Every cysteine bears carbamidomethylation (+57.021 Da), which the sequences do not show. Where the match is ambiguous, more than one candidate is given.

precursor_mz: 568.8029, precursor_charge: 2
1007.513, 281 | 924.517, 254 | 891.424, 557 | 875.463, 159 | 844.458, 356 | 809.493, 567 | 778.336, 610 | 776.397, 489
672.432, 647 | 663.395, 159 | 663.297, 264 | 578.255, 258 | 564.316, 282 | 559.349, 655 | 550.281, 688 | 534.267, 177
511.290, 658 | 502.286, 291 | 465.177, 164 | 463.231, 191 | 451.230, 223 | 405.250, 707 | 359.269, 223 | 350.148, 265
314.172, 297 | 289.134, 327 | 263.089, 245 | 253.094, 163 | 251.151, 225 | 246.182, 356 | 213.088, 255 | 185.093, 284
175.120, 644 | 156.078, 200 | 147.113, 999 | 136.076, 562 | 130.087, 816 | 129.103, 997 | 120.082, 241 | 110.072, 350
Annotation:
147.113	y1 +K
246.182	y2 +V
359.269	y3 +L
559.349	y5 +AE
672.432	y6 +L
809.493	y7 +H
405.250	y7^2
924.517	y8 +D
511.290	y9^2 +P
213.088	b2 +DP
465.177	b4 +DH
578.255	b5 +L
778.336	b7 +AE
891.424	b8 +L
129.103	y1-18
130.087	y1-17
502.286	y9-18^2
185.093	a2
251.151	internal-HL
253.094	internal-DH
314.172	internal-LAE
350.148	internal-PDH
451.230	internal-HLAE
463.231	internal-PDHL
534.267	internal-PDHLA
110.072	imm. H
Likeliest peptide: DPDHLAELVK (prob. 99%)
Monoisotopic mass: 1135.5873 Da
Intensity explained: 70%
Protein: Unconventional myosin-VI (MYO6, Q9UM54)
Protein's organism: Homo sapiens
Order not fixed by the main ion series: A6-E7

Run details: The sample was sourced from Homo sapiens. Spectra were acquired by HCD fragmentation.